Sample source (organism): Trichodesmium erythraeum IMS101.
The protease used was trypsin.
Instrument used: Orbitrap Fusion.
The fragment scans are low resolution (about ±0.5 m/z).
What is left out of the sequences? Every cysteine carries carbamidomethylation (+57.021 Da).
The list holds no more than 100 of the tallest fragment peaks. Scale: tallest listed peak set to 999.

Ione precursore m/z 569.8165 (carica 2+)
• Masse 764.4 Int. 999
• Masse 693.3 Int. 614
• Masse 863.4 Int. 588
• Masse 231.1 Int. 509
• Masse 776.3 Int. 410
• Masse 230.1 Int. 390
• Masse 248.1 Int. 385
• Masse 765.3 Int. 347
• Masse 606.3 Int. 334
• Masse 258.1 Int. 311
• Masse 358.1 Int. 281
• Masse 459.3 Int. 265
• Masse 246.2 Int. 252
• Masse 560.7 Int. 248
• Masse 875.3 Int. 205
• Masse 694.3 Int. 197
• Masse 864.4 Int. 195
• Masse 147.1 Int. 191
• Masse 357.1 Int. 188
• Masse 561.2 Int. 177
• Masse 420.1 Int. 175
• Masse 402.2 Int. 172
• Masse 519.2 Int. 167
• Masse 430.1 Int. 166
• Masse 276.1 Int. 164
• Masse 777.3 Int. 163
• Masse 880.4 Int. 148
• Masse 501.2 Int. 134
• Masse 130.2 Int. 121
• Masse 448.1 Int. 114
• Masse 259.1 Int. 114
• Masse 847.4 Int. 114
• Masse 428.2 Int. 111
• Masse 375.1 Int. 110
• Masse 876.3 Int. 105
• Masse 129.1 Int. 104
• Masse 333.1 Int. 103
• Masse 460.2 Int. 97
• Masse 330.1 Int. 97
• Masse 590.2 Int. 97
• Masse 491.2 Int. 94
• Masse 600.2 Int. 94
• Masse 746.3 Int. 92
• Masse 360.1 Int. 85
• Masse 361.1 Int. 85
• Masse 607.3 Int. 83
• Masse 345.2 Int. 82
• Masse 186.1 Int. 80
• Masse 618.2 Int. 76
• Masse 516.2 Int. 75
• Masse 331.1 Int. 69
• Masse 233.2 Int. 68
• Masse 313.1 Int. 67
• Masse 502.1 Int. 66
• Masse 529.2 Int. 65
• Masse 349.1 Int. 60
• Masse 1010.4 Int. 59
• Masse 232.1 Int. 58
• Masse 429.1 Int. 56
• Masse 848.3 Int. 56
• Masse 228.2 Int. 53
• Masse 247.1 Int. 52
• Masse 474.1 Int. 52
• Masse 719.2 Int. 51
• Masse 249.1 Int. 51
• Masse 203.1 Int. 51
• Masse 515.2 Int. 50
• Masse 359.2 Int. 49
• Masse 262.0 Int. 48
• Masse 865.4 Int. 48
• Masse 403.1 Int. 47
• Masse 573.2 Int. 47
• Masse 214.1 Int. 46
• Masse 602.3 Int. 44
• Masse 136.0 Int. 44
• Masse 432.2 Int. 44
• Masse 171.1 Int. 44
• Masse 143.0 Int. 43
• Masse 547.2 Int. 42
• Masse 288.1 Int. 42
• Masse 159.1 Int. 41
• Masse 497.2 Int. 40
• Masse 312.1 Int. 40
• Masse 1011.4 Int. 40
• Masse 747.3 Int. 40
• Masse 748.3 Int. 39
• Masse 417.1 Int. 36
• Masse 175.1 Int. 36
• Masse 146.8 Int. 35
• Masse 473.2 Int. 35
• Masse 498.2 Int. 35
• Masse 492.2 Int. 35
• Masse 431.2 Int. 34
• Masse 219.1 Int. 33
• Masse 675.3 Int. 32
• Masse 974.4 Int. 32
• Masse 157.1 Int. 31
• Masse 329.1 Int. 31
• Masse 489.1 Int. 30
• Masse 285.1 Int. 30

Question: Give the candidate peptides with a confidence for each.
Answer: QFVASFGGVVK (very strong)

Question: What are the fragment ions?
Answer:
* 129.1 = y1-H2O+
* 147.1 = y1+
* 228.2 = y2-H2O+
* 230.1 = y5++
* 246.2 = y2+
* 248.1 = a2+
* 258.1 = b2-H2O+
* 276.1 = b2+
* 345.2 = y3+
* 357.1 = b3-H2O+
* 358.1 = b3-NH3+
* 359.2 = b3-NH3+ iso1
* 375.1 = b3+
* 402.2 = y4+
* 403.1 = y4+ iso1
* 428.2 = b4-H2O+
* 432.2 = y9++
* 459.3 = y5+
* 460.2 = y5+ iso1
* 515.2 = b5-H2O+
* 516.2 = b5-NH3+
* 560.7 = precursor-H2O++
* 606.3 = y6+
* 607.3 = y6+ iso1
* 675.3 = y7-H2O+
* 693.3 = y7+
* 694.3 = y7+ iso1
* 719.2 = b7-H2O+
* 764.4 = y8+
* 765.3 = y8+ iso1
* 776.3 = b8-H2O+
* 863.4 = y9+
* 864.4 = y9+ iso1
* 875.3 = b9-H2O+
* 974.4 = b10-H2O+

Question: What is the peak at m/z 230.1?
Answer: The peak at m/z 230.1 is y5++: the last 5 residues (GGVVK), charge 2+.

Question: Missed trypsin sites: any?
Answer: None were missed.

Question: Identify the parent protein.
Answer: DNA-directed RNA polymerase subunit beta' (rpoC2, Q110H3), residues 354 to 364.

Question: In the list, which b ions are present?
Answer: b2 and b3.